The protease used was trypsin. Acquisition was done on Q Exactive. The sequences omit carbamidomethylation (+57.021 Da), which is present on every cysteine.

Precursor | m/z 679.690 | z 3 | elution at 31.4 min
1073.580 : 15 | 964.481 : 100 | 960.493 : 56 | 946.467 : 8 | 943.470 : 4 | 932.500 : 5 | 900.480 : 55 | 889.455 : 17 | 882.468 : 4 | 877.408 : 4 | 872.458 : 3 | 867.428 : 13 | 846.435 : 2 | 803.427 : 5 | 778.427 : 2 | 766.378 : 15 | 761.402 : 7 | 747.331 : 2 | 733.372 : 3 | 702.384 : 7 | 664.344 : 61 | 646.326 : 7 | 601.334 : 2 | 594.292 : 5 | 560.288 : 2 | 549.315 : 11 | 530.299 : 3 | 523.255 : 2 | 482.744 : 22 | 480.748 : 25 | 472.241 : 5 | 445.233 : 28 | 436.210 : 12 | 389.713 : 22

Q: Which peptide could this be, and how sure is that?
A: NIHALDPQAIPTTAAM[+15.9949]ASAK - 0.99

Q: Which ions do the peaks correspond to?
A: b8++ at 445.233, b9-NH3++ at 472.241, b9++ at 480.748, y10++ at 482.744, y5 at 523.255, y6-CH4SO at 530.299, b5 at 549.315, y6 at 594.292, y7-CH4SO at 601.334, b6-H2O at 646.326, b6 at 664.344, y8-CH4SO at 702.384, b7 at 761.402, y8 at 766.378, y9-CH4SO at 803.427, y9 at 867.428, b8 at 889.455, y10-CH4SO at 900.480, a9 at 932.500, b9-NH3 at 943.470, y10-H2O at 946.467, b9 at 960.493, y10 at 964.481, b10 at 1073.580

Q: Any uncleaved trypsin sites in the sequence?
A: No, none.

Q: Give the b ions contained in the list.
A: b5, b6, b7, b8, b9 and b10.

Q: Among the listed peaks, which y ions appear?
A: y5, y6, y8, y9 and y10.